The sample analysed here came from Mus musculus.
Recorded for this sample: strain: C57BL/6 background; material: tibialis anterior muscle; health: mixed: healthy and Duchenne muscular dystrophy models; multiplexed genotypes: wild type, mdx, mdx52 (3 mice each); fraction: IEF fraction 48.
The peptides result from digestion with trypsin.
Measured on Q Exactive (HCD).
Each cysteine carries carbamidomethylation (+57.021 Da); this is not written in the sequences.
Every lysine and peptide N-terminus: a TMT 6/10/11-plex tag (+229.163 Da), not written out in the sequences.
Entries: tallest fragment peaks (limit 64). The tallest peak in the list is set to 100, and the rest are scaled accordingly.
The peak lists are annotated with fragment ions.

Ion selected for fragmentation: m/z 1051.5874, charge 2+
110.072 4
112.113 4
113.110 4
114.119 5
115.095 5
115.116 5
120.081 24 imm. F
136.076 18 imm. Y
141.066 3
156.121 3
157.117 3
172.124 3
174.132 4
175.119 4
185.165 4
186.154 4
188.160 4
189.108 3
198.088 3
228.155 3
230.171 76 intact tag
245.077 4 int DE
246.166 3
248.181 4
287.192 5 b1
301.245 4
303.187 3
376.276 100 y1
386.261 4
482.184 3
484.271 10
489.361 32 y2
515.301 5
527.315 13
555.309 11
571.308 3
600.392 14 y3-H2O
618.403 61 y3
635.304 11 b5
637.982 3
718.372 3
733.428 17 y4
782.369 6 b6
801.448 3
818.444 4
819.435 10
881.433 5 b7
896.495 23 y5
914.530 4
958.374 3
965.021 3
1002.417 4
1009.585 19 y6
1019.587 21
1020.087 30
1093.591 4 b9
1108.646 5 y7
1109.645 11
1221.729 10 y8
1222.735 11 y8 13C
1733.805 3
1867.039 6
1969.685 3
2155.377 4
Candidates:
1. GM[+31.9898]GGAFVLVLYDEIK, probability 0.85
2. other, probability 0.15
Mods: dioxidation on M2 | Molecular formula: C91[13C]8H158N18[15N]2O27S | Monoisotopic mass: 2101.1535 Da | Backbone bonds with an ion: 11 of 14 | Neutral mass: 2101.160 Da | Residues whose order the peaks leave open: M2-A5